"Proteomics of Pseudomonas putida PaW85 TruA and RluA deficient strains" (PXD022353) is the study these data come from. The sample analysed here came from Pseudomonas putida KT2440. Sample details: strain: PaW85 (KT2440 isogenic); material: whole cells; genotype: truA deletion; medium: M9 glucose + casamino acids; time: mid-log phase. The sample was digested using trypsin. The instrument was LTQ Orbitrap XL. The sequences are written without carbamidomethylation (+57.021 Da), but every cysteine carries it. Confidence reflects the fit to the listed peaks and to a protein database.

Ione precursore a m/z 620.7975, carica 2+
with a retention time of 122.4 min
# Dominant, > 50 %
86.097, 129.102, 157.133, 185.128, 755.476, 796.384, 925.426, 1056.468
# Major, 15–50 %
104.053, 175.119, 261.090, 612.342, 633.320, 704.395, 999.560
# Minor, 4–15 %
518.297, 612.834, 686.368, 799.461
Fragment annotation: {"y_1": 175.119, "y_4": 518.297, "y_5": 633.320, "y_6": 796.384, "y_7": 925.426, "y_8": 1056.468, "b_2": 185.128, "a_2": 157.133, "internal ME": 261.090, "imm L/I": 86.097, "imm M": 104.053}
Match: ALMEYDETLR (almost certain, 99%)
Modifications: none; Formula: C53H85N13O19S; Calculated mass: 1239.5805 Da; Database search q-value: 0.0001; Observed mass: 1239.580 Da; Order not fixed by the main ion series: A1-L2, E7-L9